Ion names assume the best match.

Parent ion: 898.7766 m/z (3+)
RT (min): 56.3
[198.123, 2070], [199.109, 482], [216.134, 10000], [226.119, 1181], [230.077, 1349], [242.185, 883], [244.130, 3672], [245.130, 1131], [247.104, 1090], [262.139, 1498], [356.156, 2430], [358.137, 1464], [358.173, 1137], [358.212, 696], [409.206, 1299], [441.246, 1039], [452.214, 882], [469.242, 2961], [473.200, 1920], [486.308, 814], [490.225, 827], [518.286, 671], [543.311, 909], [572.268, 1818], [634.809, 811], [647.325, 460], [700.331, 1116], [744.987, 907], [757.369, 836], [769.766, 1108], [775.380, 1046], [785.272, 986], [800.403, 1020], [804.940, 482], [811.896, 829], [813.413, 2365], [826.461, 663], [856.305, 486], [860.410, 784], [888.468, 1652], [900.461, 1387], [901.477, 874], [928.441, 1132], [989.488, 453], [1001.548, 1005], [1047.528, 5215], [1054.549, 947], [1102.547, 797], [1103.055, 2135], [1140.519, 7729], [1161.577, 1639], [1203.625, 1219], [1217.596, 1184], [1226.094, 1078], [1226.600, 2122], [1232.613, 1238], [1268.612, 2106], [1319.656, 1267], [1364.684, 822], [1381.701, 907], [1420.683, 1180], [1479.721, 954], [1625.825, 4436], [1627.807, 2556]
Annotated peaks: y2 +DK 262.14, y3 +F 409.21, y4 +Y 572.27, y5 +Q 700.33, y6 +I 813.41, y7 +D 928.44, y9 +PD 1140.52, y10 +K 1268.61, y10 2+ 634.81, y11 +L 1381.70, y13 +PF 1625.83, y18 2+ 1047.53, y21 2+ +NDQ 1226.09, b2 +[Carbamidomethyl]-SV 244.13, b3 +N 358.17, b4 +D 473.20, y11-NH3 1364.68, y19-H2O 2+ 1102.55, y19-NH3 2+ 1103.06, y21-NH3 2+ 1217.60, b2-H2O 226.12, b18-NH3 2+ 989.49, a2 216.13, int. ND 230.08, int. LK 242.19, int. PF 245.13, int. PSGN 356.16, int. NDQ 358.14, int. LPF 358.21, int. PSGNL 469.24, int. PFLK 486.31, y21 2+ iso1 1226.60
Candidate: [Carbamidomethyl]-SVNDQPSGNLPFLKPDDIQYFDK
Certainty: 0.70
Alternative assignments: none of these (prob. 0.30)
Neutral mass: 2693.308 Da

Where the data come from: Taxon: Homo sapiens. Conditions of this sample: strain: HEK293T; material: cells; treatment: paclitaxel (mitotic arrest); time: mitosis; medium: DMEM with 10% fetal bovine serum; extract: anti-FLAG immunoprecipitation, in-gel digest. For digestion, trypsin was used. Instrument and fragmentation method: Q Exactive HF, HCD.